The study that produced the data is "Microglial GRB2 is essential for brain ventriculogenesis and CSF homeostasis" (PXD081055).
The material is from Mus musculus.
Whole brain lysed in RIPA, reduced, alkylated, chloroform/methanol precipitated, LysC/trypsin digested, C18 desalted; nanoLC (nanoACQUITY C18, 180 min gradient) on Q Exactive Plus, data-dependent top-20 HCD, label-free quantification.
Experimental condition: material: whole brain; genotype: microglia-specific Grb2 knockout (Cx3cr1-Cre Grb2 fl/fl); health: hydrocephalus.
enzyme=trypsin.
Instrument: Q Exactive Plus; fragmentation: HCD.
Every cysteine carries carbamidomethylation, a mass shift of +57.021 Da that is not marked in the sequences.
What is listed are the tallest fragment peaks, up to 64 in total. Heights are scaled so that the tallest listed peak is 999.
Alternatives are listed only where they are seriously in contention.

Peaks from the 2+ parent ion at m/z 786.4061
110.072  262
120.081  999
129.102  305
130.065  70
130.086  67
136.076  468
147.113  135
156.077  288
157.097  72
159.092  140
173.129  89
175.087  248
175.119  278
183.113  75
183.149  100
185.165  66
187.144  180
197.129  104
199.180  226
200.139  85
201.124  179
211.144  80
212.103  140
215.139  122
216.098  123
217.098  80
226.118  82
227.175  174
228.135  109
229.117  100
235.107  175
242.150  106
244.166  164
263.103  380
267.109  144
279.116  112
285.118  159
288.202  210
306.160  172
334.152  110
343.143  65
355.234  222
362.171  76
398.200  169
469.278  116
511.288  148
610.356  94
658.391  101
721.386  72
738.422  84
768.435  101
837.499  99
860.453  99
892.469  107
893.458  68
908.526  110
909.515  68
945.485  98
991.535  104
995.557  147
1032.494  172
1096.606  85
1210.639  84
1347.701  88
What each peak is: 156.077 [y(1)], 285.118 [y(2)], 398.200 [y(3)], 511.288 [y(4)], 610.356 [y(5)], 738.422 [y(6)], 837.499 [y(7)], 908.526 [y(8)], 995.557 [y(9)], 1096.606 [y(10)], 1210.639 [y(11)], 263.103 [b(2)], 362.171 [b(3)], 267.109 [y(2)-H2O], 721.386 [y(6)-NH3], 235.107 [a(2)], 110.072 [H immonium], 120.081 [F immonium]
Likeliest peptide: FDVNTSAVQVLIEH (confidence 99%)
Mods: none
Bond coverage: 12 of 13
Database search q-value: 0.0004
Termini: one end was not made by the enzyme